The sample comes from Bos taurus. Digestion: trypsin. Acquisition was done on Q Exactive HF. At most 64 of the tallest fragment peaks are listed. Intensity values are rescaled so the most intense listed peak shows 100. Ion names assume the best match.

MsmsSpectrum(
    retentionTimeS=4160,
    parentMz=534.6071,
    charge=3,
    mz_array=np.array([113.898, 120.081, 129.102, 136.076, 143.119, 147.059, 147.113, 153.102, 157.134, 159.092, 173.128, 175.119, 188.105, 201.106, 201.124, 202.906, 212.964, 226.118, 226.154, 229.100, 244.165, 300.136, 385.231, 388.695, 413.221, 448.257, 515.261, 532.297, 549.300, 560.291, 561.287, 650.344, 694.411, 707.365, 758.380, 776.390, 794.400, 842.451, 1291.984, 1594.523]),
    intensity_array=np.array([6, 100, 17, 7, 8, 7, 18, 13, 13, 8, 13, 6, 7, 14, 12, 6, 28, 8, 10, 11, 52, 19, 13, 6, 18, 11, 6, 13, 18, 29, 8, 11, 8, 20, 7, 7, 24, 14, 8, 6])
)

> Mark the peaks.
120.081 is imm F; 129.102 is y1-H2O; 147.113 is y1; 201.106 is a2; 226.154 is y2-H2O; 229.100 is b2; 244.165 is y2; 300.136 is b3; 388.695 is y8-H2O++; 413.221 is b4; 448.257 is y4; 532.297 is a5; 549.300 is y5; 560.291 is b5; 650.344 is y6; 707.365 is b6; 776.390 is y8-H2O; 794.400 is y8

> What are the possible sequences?
- PMAIFFTSGTTGFPK [0.99]

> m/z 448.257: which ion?
m/z 448.257 is due to y4, that is, the last 4 residues (GFPK), charge 1+.

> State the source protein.
Acyl-coenzyme A synthetase ACSM1, mitochondrial (ACSM1, Q9BEA2), residues 220 to 234.

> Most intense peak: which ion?
At m/z 120.081: imm F, corresponding to the immonium ion of phenylalanine.